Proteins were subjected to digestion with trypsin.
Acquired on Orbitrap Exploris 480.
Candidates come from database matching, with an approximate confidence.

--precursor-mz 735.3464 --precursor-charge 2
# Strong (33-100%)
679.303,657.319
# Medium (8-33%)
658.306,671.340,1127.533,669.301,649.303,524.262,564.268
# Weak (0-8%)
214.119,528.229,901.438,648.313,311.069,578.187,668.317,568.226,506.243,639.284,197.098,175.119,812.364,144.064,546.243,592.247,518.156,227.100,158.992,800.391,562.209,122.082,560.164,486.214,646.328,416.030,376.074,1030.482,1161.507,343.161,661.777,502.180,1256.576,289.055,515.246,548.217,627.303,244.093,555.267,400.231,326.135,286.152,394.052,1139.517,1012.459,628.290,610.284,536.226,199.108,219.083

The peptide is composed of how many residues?
A total of 13 residues.

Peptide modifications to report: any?
None to report.

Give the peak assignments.
175.119: y1, 214.119: b2, 286.152: y2-17, 326.135: b3-17, 343.161: b3, 400.231: y3, 555.267: y10-18^2, 564.268: y10^2, 800.391: y7, 901.438: y8, 1030.482: y9, 1127.533: y10, 1256.576: y11

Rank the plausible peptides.
VNEPETEPSSPQR
Confidence in the match: 99%

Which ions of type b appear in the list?
b2 and b3.

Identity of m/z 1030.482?
That peak, m/z 1030.482, is y9: the last 9 residues (ETEPSSPQR), charge 1+.